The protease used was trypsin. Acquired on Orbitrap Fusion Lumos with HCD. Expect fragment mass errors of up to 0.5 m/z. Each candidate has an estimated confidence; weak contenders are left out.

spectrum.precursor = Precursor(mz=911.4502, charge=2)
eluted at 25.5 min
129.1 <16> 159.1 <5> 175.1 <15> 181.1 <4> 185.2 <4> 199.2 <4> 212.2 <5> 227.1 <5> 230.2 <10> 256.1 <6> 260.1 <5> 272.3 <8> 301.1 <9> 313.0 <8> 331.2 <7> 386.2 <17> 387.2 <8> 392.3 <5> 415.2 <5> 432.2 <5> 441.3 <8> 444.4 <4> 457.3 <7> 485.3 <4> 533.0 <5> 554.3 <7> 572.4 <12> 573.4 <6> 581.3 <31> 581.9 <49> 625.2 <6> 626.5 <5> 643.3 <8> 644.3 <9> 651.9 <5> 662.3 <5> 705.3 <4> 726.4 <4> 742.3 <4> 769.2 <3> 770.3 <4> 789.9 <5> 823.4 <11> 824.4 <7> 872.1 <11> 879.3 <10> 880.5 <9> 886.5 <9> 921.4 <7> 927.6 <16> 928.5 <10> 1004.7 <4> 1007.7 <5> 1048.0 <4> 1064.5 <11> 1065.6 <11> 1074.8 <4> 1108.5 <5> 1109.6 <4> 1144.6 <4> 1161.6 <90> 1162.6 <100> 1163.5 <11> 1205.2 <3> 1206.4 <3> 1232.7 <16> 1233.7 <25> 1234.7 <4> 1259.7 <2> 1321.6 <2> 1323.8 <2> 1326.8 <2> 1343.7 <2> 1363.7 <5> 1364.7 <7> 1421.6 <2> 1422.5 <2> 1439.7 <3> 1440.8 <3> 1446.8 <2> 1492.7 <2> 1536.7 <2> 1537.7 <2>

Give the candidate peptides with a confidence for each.
SAATQMAPPSGPPATAPGGR, very strong

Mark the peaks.
1161.6 [y13+]; 581.3 [y13++]; 386.2 [y4+]; 1232.7 [y14+]; 175.1 [y1+]; 572.4 [b6-H2O+ or y13-H2O++]; 823.4 [y9+]; 1064.5 [y12+]; 230.2 [b3+]; 880.5 [y10+]; 644.3 [b7-NH3+]; 643.3 [b7-H2O+]; 441.3 [b5-H2O+]; 824.4 [y9+ isotope]; 457.3 [y5+]; 331.2 [b4+]; 159.1 [b2+]; 212.2 [b3-H2O+]; 1363.7 [y15+]; 726.4 [y8+]; 1144.6 [y13-NH3+]

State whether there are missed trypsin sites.
Missed sites: 0.

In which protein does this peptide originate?
C-Jun-amino-terminal kinase-interacting protein 1 (Mapk8ip1, Q9WVI9), residues 236 to 255.